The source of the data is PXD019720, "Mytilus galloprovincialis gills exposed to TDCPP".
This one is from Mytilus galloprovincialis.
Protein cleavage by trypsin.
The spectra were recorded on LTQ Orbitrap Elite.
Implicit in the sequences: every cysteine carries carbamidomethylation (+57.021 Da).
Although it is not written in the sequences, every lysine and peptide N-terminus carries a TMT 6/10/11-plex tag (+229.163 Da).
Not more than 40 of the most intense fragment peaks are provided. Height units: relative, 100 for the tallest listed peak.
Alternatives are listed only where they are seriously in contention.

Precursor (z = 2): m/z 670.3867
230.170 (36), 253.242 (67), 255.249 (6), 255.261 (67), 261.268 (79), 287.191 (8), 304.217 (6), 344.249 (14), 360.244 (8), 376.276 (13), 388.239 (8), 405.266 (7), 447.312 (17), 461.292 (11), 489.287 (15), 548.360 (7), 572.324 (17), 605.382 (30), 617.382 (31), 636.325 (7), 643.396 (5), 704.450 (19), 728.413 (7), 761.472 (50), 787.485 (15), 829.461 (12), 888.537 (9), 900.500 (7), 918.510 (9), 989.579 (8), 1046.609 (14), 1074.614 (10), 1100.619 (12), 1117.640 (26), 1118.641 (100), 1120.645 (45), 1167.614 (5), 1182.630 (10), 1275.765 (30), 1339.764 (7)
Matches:
1. GTTM[+15.9949]VGTAK, probability 0.99
Elemental formula: C51[13C]8H104N12[15N]2O18S
Precursor mass error: +0.4 ppm
Stretches of unproven order: none
Explained peaks: whole tag 230.170 | b1 287.191 | a2 360.244 | y1 376.276 | b2 388.239 | y2 447.312 | a3 461.292 | b3 489.287 | y3 548.360 | b4-CH4SO 572.324 | y4 605.382 | b4 636.325 | y5 704.450 | b6-CH4SO 728.413 | y6-CH4SO 787.485 | b7-CH4SO 829.461 | y7-CH4SO 888.537 | b8-CH4SO 900.500 | y8-CH4SO 989.579 | precursor 1339.764